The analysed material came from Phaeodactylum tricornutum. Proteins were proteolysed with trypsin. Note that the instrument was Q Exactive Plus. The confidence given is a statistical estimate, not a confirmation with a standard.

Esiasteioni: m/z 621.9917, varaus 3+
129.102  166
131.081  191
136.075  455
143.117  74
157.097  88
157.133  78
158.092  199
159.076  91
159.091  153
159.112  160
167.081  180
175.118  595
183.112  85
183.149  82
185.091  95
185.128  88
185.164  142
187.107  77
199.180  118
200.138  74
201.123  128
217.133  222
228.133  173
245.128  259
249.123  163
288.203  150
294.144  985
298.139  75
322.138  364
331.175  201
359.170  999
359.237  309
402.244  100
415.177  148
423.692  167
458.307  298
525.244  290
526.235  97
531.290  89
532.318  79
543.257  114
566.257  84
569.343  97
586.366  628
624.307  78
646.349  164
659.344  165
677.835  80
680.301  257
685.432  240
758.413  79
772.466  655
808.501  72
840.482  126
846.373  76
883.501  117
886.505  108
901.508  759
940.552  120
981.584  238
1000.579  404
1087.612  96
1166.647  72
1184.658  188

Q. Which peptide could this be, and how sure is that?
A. (+57.02)-TYPFNPSVESVQVALR (confidence 85%)

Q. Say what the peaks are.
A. {"175.118": "y1", "288.203": "y2", "359.237": "y3", "458.307": "y4", "586.366": "y5", "685.432": "y6", "772.466": "y7", "901.508": "y8", "1000.579": "y9", "1087.612": "y10", "1184.658": "y11", "159.076": "b1", "322.138": "b2", "566.257": "b4", "680.301": "b5", "158.092": "y1-17", "569.343": "y5-17", "883.501": "y8-18", "1166.647": "y11-18", "846.373": "b7-18", "131.081": "a1", "294.144": "a2", "157.097": "internal-PS-28", "157.133": "internal-AL-28", "159.112": "internal-SV-28", "167.081": "internal-PS-18", "185.091": "internal-PS", "185.128": "internal-AL", "187.107": "internal-SV", "200.138": "internal-VQ-28", "217.133": "internal-PF-28", "228.133": "internal-VQ", "245.128": "internal-PF", "359.170": "internal-PFN", "543.257": "internal-PFNPS", "136.075": "Imm-Y"}

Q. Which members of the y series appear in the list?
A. y1, y2, y3, y4, y5, y6, y7, y8, y9, y10 and y11.

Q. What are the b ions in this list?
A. b1, b2, b4 and b5.